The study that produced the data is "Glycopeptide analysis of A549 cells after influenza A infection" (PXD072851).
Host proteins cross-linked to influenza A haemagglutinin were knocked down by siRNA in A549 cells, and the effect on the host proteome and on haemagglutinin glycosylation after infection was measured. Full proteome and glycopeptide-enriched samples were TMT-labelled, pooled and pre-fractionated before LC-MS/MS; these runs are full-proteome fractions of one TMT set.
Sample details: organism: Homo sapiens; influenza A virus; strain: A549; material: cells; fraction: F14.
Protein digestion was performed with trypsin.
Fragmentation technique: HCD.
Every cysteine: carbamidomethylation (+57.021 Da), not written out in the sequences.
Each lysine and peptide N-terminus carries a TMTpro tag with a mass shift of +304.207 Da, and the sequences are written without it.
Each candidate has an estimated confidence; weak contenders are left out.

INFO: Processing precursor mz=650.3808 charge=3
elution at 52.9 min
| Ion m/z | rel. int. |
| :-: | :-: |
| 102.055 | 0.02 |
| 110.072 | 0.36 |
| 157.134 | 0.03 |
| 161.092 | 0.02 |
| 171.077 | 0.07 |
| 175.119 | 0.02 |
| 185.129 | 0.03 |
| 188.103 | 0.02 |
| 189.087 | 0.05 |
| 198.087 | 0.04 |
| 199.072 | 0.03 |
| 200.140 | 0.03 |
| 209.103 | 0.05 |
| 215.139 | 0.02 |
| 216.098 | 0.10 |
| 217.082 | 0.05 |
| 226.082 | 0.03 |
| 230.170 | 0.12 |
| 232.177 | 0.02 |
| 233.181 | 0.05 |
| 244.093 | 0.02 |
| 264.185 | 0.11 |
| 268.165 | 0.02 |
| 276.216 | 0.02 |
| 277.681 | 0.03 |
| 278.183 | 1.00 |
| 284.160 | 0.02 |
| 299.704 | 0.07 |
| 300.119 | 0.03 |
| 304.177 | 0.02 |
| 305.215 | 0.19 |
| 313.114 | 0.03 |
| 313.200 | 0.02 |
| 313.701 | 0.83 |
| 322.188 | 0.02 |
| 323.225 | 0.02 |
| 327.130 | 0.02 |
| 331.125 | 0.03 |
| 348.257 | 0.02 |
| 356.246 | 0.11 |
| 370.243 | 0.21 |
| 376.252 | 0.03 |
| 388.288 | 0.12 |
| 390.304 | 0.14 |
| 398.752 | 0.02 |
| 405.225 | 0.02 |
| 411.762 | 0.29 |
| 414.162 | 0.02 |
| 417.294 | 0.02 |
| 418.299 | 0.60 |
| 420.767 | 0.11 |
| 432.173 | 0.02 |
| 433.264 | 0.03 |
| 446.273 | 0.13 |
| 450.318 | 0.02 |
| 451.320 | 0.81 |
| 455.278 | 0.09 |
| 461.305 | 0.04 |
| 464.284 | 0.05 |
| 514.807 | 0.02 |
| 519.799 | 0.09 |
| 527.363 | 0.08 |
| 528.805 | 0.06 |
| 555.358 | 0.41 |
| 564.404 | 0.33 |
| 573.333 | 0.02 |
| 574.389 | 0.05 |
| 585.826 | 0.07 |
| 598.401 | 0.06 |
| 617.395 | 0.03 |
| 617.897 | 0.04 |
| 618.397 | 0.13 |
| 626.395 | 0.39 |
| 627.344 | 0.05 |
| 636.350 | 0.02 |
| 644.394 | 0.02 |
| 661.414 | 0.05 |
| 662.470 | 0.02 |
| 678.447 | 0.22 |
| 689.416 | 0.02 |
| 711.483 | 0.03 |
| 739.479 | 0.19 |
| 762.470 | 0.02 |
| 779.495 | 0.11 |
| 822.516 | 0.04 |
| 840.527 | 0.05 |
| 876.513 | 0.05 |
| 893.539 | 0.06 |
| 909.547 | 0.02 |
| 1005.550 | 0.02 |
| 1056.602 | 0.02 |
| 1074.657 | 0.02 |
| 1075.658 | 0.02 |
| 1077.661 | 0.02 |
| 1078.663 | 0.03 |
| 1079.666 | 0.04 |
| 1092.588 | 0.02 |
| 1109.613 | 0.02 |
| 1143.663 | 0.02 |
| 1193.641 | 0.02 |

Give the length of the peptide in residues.
The peptide has 12 residues.

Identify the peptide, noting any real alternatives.
  IHALTSENTNLK (0.99)

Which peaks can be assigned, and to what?
ion	m/z
y1	451.32
y2	564.40
y3	678.45
y4	779.50
y5	893.54
y7	1109.61
b1	418.30
b2	555.36
b2++	278.18
b3	626.40
b3++	313.70
b4	739.48
b4++	370.24
b5	840.53
b5++	420.77
b6++	464.28
b7	1056.60
b7++	528.81
b8++	585.83
b9++	636.35
y3-NH3	661.41
y4-NH3	762.47
y5-NH3	876.51
y6-NH3	1005.55
y7-NH3	1092.59
y8-NH3	1193.64
b5-H2O	822.52
b5-H2O++	411.76
b6-H2O	909.55
b6-H2O++	455.28
b7-H2O++	519.80
b9-H2O++	627.34
a1	390.30
a2	527.36
a3	598.40
a4	711.48
int. AL-CO	157.13
int. TS-CO	161.09
int. TS-H2O	171.08
int. AL	185.13
int. NT-CO	188.10
int. TS	189.09
int. NT-H2O	198.09
int. SE-H2O	199.07
int. HA	209.10
int. LT	215.14
int. NT	216.10
int. SE	217.08
int. EN-H2O	226.08
int. EN	244.09
int. SEN-H2O	313.11
int. HAL	322.19
int. SEN	331.13
int. TSEN	432.17
immonium E	102.06
immonium H	110.07
intact tag	305.22

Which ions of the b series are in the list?
b1, b2, b3, b4, b5, b6, b7, b8 and b9.

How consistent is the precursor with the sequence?
The deviation from the calculated m/z of 650.3819 is -1.7 ppm.

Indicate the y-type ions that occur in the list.
y1, y2, y3, y4, y5 and y7.